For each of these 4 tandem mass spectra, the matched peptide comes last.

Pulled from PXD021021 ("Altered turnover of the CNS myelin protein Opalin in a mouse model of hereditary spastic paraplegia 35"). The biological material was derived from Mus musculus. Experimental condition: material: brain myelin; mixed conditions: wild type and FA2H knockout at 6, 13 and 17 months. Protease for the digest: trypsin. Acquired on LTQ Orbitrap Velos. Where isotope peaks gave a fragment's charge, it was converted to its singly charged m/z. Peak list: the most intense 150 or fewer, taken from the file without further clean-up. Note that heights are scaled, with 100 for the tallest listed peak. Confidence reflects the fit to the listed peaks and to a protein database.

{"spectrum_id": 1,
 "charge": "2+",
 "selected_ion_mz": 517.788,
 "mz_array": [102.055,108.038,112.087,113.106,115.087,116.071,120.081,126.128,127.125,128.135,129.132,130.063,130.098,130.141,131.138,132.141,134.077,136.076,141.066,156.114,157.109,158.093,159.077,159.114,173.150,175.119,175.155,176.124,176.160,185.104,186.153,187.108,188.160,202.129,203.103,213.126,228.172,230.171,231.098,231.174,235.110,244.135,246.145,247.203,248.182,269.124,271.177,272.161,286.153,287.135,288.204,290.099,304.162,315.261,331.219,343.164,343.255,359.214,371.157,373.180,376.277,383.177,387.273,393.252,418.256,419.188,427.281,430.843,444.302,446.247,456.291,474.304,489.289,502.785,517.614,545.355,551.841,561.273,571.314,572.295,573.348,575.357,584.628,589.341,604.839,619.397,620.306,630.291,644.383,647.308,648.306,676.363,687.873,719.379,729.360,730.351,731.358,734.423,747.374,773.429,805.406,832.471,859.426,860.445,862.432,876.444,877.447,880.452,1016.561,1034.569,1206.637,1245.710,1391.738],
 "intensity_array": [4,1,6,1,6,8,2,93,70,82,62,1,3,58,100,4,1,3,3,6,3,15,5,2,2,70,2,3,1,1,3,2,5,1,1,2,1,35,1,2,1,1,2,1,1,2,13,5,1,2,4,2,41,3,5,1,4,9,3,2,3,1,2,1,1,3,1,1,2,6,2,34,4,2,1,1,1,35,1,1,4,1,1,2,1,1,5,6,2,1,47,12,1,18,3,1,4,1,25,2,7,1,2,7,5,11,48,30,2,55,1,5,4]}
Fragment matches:
131.138	reporter
126.128	reporter
128.135	reporter
127.125	reporter
175.119	y1
129.132	reporter
130.141	reporter
1034.569	prec
648.306	b4
561.273	b3
230.171	whole tag
474.304	y4
747.374	b5
719.379	a5
158.093	y1-NH3
271.177	y2-NH3
676.363	y6
359.214	b1
112.087	imm. R-NH3
630.291	b4-H2O
446.247	b2
331.219	a1
620.306	a4
132.141	reporter+i
102.055	imm. E
288.204	y2
157.109	y1-H2O
176.124	y1+i
729.360	b5-H2O
159.114	int(SV-CO)
231.174	whole tag+i
187.108	int(SV)
456.291	y4-H2O
387.273	y3
290.099	int(SDS)
Suggested sequence: [TMT6plex]-ESDSVLR
Confidence: 0.85
PTMs: a TMT 6/10/11-plex tag on the N-terminus
Intensity explained: 75%
Measured neutral mass: 1033.561 Da
Residues the ladder does not order: none

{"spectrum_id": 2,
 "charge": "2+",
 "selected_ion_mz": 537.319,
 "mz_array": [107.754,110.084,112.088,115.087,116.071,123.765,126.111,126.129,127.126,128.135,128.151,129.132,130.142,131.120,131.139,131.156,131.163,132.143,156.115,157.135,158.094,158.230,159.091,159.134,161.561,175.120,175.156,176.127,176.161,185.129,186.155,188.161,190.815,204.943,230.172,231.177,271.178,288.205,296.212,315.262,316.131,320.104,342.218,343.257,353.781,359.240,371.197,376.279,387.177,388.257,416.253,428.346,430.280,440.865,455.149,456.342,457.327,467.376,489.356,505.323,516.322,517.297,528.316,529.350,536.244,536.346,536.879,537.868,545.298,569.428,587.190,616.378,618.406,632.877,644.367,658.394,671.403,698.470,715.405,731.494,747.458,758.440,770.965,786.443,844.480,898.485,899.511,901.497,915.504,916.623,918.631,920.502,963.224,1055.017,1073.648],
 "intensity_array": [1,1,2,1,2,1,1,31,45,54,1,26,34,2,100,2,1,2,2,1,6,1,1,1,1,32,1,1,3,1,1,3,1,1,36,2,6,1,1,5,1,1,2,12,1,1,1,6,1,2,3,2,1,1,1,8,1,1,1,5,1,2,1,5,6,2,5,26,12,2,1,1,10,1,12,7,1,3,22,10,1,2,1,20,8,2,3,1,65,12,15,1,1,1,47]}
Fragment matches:
131.139	reporter
128.135	reporter
127.126	reporter
230.172	whole tag
130.142	reporter
175.120	y1
126.129	reporter
129.132	reporter
715.405	b4
786.443	b5
545.298	b2
644.367	b3
658.394	y6
158.094	y1-NH3
271.178	y2-NH3
529.350	y5
416.253	b1
132.143	reporter+i
388.257	a1
231.177	whole tag+i
342.218	y3-NH3
517.297	a2
112.088	imm. R-NH3
430.280	y4
528.316	prec-H2O²⁺
288.205	y2
359.240	y3
371.197	int(EVAA)
159.091	imm. W
Suggested sequence: [TMT6plex]-WEVAALR
Confidence: 0.85
PTMs: a TMT 6/10/11-plex tag on the N-terminus
Intensity explained: 61%
Source protein: Cytochrome b-c1 complex subunit 2, mitochondrial (Uqcrc2, Q9DB77)
Position in protein: 149-155
Measured neutral mass: 1072.623 Da
Residues the ladder does not order: none

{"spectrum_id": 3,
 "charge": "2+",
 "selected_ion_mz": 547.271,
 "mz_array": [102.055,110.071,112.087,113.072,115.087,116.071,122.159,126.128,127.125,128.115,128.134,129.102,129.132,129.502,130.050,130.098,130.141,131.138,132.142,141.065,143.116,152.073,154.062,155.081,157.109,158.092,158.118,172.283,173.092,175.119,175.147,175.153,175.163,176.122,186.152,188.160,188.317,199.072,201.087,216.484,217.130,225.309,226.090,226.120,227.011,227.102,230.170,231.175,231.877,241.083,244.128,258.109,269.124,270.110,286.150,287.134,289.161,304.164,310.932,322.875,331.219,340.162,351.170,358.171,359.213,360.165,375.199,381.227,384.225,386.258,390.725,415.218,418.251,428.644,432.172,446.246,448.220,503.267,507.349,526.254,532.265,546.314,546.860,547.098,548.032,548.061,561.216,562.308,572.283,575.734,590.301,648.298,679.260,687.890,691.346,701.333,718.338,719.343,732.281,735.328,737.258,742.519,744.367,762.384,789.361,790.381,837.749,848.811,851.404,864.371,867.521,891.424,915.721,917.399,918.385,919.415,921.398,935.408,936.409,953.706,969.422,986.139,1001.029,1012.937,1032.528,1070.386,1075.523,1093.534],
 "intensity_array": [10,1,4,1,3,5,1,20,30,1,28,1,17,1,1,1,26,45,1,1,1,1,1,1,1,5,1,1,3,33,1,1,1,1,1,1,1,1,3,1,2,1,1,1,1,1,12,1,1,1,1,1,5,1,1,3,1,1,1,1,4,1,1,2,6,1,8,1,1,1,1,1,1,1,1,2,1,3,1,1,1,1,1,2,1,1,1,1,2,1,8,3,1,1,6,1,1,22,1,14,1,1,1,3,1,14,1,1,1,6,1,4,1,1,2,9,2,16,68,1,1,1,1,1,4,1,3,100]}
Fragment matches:
1093.534	prec
131.138	reporter
175.119	y1
127.125	reporter
128.134	reporter
130.141	reporter
719.343	b5
126.128	reporter
129.132	reporter
790.381	b6
735.328	y7
230.170	whole tag
102.055	imm. E
919.415	b7
375.199	y3
590.301	b4
359.213	b1
691.346	a5
158.092	y1-NH3
112.087	imm. R-NH3
331.219	a1
891.424	a7
762.384	a6
503.267	b3
287.134	y2-NH3
648.298	y6
358.171	y3-NH3
572.283	b4-H2O
446.246	b2
562.308	a4
701.333	b5-H2O
304.164	y2
132.142	reporter+i
418.251	a2
286.150	y2-H2O
157.109	y1-H2O
231.175	whole tag+i
Suggested sequence: [TMT6plex]-ESGSEAER
Confidence: 0.90
PTMs: a TMT 6/10/11-plex tag on the N-terminus
Intensity explained: 72%
Source protein: Metal transporter CNNM3 (Cnnm3, Q32NY4)
Position in protein: 177-184
Measured neutral mass: 1092.527 Da
Residues the ladder does not order: none

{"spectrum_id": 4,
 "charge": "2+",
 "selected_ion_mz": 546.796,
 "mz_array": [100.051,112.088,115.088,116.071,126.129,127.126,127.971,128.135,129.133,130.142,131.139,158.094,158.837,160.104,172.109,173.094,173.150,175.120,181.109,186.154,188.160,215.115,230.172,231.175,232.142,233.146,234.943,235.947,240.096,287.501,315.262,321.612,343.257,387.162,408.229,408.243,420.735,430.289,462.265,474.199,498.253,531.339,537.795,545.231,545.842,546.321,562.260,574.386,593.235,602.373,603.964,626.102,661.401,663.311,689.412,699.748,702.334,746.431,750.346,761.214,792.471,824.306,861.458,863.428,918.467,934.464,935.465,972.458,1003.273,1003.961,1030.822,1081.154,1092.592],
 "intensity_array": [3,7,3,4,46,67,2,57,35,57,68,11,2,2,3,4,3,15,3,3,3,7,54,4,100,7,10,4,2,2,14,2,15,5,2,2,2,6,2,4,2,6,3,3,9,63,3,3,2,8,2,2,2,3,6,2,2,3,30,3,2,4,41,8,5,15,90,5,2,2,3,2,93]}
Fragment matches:
232.142	y2
1092.592	prec
131.139	reporter
127.126	reporter
128.135	reporter
130.142	reporter
230.172	whole tag
126.129	reporter
861.458	b7
129.133	reporter
750.346	y8
175.120	y1
343.257	b1
315.262	a1
158.094	y1-NH3
602.373	b4
112.088	imm. R-NH3
215.115	y2-NH3
233.146	y2+i
689.412	b5
531.339	b3
430.289	b2
387.162	y4-NH3
231.175	whole tag+i
173.094	int(TA)
474.199	y5-NH3
746.431	b6
562.260	y6
537.795	prec-H2O²⁺
663.311	y7
Suggested sequence: [TMT6plex]-ISTASGDGR
Confidence: 0.95
PTMs: a TMT 6/10/11-plex tag on the N-terminus
Intensity explained: 73%
Source protein: Guanine nucleotide-binding protein G(s) subunit alpha isoforms XLas (Gnas, Q6R0H7)
Position in protein: 1087-1095
Measured neutral mass: 1091.577 Da
Residues the ladder does not order: none